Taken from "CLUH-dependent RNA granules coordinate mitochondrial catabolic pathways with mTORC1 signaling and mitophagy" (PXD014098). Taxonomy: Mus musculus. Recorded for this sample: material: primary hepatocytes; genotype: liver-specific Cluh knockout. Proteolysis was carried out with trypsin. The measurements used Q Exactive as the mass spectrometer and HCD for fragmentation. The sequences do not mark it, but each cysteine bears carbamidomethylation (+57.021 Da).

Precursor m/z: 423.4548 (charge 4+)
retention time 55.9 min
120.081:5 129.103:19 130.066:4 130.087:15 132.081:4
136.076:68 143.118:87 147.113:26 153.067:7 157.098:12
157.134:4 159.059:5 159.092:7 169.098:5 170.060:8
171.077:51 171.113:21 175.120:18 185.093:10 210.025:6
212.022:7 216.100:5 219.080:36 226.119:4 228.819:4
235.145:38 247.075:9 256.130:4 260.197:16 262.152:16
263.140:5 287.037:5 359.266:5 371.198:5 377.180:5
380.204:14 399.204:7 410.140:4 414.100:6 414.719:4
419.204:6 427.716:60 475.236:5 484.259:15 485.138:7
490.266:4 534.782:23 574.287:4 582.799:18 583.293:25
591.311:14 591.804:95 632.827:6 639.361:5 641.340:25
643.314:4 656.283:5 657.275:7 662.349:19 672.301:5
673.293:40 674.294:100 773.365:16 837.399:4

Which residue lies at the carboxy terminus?
Residue: arginine (R).

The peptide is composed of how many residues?
It contains 14 residues.

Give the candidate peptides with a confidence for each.
DMYVNTIGHREAER - 99%

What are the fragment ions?
136.076 is Imm-Y; 175.120 is y1; 219.080 is a2; 247.075 is b2; 377.180 is int YVN; 399.204 is y6^2+; 410.140 is b3; 427.716 is y7^2+; 484.259 is y8^2+; 534.782 is y9^2+; 582.799 is y10-H2O^2+; 583.293 is y10-NH3^2+; 591.804 is y10^2+; 632.827 is y11-NH3^2+; 641.340 is y11^2+; 643.314 is y5-NH3; 837.399 is y7-NH3